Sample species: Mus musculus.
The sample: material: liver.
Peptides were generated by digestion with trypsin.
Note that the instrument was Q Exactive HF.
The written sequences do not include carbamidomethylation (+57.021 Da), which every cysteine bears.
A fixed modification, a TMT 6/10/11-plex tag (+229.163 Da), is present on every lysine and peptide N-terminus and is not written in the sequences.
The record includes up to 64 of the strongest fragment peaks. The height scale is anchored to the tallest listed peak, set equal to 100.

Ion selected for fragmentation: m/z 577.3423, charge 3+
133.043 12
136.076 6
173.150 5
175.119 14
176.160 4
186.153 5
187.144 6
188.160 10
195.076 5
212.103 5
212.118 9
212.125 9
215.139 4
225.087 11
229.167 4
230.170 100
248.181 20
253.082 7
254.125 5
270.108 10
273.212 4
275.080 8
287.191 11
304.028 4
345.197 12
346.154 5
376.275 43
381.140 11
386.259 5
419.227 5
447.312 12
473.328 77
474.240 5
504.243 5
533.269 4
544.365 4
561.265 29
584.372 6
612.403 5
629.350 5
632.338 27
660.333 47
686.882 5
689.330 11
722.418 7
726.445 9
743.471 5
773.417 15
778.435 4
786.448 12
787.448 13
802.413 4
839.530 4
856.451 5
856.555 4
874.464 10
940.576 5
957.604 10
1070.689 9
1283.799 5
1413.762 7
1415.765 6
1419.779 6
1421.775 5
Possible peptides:
1. GCGGVITLNRPK - 0.99
Chemical formula: C69[13C]8H134N20[15N]2O20S; Theoretical neutral mass: 1729.0075 Da; Bonds covered: 10 of 11; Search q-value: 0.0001; Protein match: 3-hydroxyisobutyryl-CoA hydrolase, mitochondrial (Hibch, Q8QZS1); Measured neutral mass: 1729.005 Da; Residues whose order the peaks leave open: N9-R10
Assignments: 133.04 (immonium C(cam)) | 187.14 (internal-IT-CO) | 215.14 (internal-IT) | 230.17 (whole tag) | 275.08 (internal-CGG) | 287.19 (b1) | 376.28 (y1) | 419.23 (a2) | 473.33 (y2) | 504.24 (b3) | 533.27 (a4) | 561.27 (b4) | 612.40 (y3-NH3) | 629.35 (b10²⁺) | 632.34 (a5) | 660.33 (b5) | 722.42 (y11²⁺) | 726.45 (y4-NH3) | 743.47 (y4) | 773.42 (b6) | 839.53 (y5-NH3) | 856.45 (b7-H2O) | 856.56 (y5) | 874.46 (b7) | 940.58 (y6-NH3) | 957.60 (y6) | 1070.69 (y7) | 1283.80 (y10)